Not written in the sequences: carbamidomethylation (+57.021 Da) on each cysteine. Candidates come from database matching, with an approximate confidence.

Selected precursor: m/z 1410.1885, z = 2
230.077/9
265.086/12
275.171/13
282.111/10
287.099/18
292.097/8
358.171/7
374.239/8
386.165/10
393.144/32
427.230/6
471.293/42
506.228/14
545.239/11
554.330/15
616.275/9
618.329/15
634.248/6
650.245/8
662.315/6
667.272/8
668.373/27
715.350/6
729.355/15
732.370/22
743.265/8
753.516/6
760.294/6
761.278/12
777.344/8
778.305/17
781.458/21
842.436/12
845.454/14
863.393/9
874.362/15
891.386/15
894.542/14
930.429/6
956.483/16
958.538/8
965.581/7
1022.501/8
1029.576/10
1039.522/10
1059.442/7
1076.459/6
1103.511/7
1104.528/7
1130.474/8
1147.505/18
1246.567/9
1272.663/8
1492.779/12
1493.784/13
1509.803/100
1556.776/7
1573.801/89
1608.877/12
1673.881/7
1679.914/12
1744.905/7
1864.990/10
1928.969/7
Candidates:
  NDGVTM(+31.99)QIGQAVPGFNEALLNM(+15.99)PVGAK, 0.90
Mods: dioxidation on M6 and oxidation on M22; Molecular formula: C120H195N33O41S2; Calculated mass: 2818.3630 Da; Mass error: -0.2 ppm; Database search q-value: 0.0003; Measured neutral mass: 2818.362 Da
Labelled peaks: 275.171 (y3) | 374.239 (y4) | 471.293 (y5) | 618.329 (y6) | 732.370 (y7) | 845.454 (y8) | 958.538 (y9) | 1029.576 (y10) | 1272.663 (y12) | 1573.801 (y15) | 230.077 (b2) | 287.099 (b3) | 386.165 (b4) | 650.245 (b6) | 778.305 (b7) | 891.386 (b8) | 1076.459 (b10) | 1147.505 (b11) | 1246.567 (b12) | 554.330 (y6-CH4SO) | 668.373 (y7-CH4SO) | 715.350 (y7-NH3) | 781.458 (y8-CH4SO) | 894.542 (y9-CH4SO) | 965.581 (y10-CH4SO) | 1509.803 (y15-CH4SO) | 1556.776 (y15-NH3) | 1608.877 (y16-CH4SO) | 1679.914 (y17-CH4SO) | 1864.990 (y19-CH4SO) | 956.483 (y19-NH3(2+)) | 760.294 (b7-H2O) | 761.278 (b7-NH3) | 874.362 (b8-NH3) | 1059.442 (b10-NH3) | 1130.474 (b11-NH3) | 358.171 (a4) | 863.393 (a8) | 265.086 (internal-TM(+31.99)) | 292.097 (internal-M(+31.99)Q) | 393.144 (internal-TM(+31.99)Q) | 427.230 (internal-QIGQ) | 506.228 (internal-TM(+31.99)QI) | 545.239 (internal-PGFNE) | 616.275 (internal-PGFNEA)

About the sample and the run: Species sampled: Prevotella intermedia ATCC 25611 = DSM 20706. Proteins were subjected to digestion with trypsin. Acquisition instrument: Orbitrap Fusion Lumos.